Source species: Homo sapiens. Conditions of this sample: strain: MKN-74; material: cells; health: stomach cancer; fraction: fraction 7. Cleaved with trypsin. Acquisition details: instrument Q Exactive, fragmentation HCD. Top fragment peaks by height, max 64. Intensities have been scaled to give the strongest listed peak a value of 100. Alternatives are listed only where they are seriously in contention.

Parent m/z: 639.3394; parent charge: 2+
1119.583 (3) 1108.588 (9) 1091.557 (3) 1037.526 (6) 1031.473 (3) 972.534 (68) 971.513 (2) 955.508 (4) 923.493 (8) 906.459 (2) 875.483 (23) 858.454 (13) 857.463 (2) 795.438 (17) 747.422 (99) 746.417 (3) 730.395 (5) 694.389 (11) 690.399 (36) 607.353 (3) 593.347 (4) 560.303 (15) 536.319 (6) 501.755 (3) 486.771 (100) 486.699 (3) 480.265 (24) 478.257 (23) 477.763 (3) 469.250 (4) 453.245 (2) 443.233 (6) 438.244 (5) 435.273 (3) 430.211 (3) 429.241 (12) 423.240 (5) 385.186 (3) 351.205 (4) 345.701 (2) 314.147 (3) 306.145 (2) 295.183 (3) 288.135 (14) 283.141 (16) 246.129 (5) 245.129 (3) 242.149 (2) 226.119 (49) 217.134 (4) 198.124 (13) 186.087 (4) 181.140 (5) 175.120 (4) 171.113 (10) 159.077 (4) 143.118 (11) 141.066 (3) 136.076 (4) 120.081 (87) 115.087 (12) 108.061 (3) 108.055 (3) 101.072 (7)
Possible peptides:
* ASFPQGPIGGANR[+6.0201] (prob. 99%)
Modifications: a heavy SILAC label on R13 | Chemical formula: C49[13C]6H86N18O17 | Error: +1.8 ppm | Intensity explained: 81% | Bonds covered: 10 of 12 | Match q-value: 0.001 | Precursor neutral mass: 1276.664 Da | Residues whose order the peaks leave open: A1-S2, G10-A11
Matched peaks:
1119.583 (3)[unknown] 1108.588 (9)[unknown] 1091.557 (3)[unknown] 1037.526 (6)[unknown] 1031.473 (3)[unknown] 972.534 (68)[y10] 971.513 (2)[unknown] 955.508 (4)[y10-NH3] 923.493 (8)[unknown] 906.459 (2)[unknown] 875.483 (23)[y9] 858.454 (13)[y9-NH3] 857.463 (2)[unknown] 795.438 (17)[unknown] 747.422 (99)[y8] 746.417 (3)[unknown] 730.395 (5)[y8-NH3] 694.389 (11)[unknown] 690.399 (36)[y7] 607.353 (3)[unknown] 593.347 (4)[y6] 560.303 (15)[y11 2+] 536.319 (6)[unknown] 501.755 (3)[unknown] 486.771 (100)[y10 2+] 486.699 (3)[unknown] 480.265 (24)[y5] 478.257 (23)[y10-NH3 2+] 477.763 (3)[unknown] 469.250 (4)[unknown] 453.245 (2)[unknown] 443.233 (6)[unknown] 438.244 (5)[y9 2+] 435.273 (3)[unknown] 430.211 (3)[FPQG internal] 429.241 (12)[unknown] 423.240 (5)[y4] 385.186 (3)[b4-H2O] 351.205 (4)[unknown] 345.701 (2)[y7 2+] 314.147 (3)[unknown] 306.145 (2)[b3] 295.183 (3)[y2] 288.135 (14)[b3-H2O] 283.141 (16)[PQG internal] 246.129 (5)[unknown] 245.129 (3)[FP internal] 242.149 (2)[unknown] 226.119 (49)[PQ internal] 217.134 (4)[FP-CO internal] 198.124 (13)[PQ-CO internal] 186.087 (4)[QG internal] 181.140 (5)[y1] 175.120 (4)[unknown] 171.113 (10)[IG internal] 159.077 (4)[b2] 143.118 (11)[IG-CO internal] 141.066 (3)[b2-H2O] 136.076 (4)[unknown] 120.081 (87)[Imm-F] 115.087 (12)[unknown] 108.061 (3)[unknown] 108.055 (3)[unknown] 101.072 (7)[Imm-Q]